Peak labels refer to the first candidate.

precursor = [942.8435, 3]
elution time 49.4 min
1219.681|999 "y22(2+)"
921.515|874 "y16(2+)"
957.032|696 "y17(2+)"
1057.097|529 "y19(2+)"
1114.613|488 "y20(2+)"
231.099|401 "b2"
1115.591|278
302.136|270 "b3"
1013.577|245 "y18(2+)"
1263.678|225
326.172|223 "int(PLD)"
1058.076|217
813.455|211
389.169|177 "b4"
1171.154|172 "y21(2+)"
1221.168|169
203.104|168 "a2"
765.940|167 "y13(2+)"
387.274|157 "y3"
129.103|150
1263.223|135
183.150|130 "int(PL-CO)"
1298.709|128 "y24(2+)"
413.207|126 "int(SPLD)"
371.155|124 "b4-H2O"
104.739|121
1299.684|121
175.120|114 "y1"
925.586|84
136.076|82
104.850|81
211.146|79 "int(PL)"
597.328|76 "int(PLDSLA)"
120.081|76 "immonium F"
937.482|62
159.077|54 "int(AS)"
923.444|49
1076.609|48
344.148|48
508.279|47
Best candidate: TEASPLDSLAPVDLALEERGFIDIVR [probable, 90%]
PTMs: none | Precursor mass error: +9.8 ppm | Bond coverage: 12 of 25 | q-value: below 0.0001 | Source protein: Pyruvate carboxylase (DVU_1834, Q72B06) | Location: 981-1006 | Neutral mass: 2825.509 Da

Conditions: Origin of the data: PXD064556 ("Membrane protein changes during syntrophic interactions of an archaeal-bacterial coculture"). The study covers Nitratidesulfovibrio vulgaris str. Hildenborough and Methanococcus maripaludis S2. The digest was prepared with trypsin. These are HCD spectra acquired on Orbitrap Exploris 480.